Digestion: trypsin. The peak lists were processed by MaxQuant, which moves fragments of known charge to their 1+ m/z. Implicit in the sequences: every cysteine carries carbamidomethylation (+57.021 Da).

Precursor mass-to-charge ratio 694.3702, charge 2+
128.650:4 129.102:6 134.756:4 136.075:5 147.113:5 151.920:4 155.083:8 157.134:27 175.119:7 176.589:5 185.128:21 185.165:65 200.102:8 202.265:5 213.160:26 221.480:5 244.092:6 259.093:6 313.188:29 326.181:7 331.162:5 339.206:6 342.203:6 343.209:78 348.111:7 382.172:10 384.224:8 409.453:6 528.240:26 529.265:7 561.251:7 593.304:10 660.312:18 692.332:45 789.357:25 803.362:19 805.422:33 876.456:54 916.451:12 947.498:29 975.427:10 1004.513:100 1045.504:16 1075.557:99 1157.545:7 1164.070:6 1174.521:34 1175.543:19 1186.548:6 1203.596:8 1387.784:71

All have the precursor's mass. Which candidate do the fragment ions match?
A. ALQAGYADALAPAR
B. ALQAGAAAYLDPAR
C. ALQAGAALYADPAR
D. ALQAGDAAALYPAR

The peptide is ALQAGAALYADPAR (C). b and y ions matched in the spectrum: 9 for A, 11 for B, 13 for C and 9 for D.

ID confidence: high
Annotation:
imm. Y	136.075
a2	157.134
y1	175.119
b2	185.128
internal QA	200.102
b3	313.188
y3-NH3	326.181
y3	343.209
b4	384.224
y5	529.265
y12-H2O++	593.304
y6	692.332
y7	805.422
y8	876.456
y9	947.498
y10	1004.513
y11	1075.557
y12	1203.596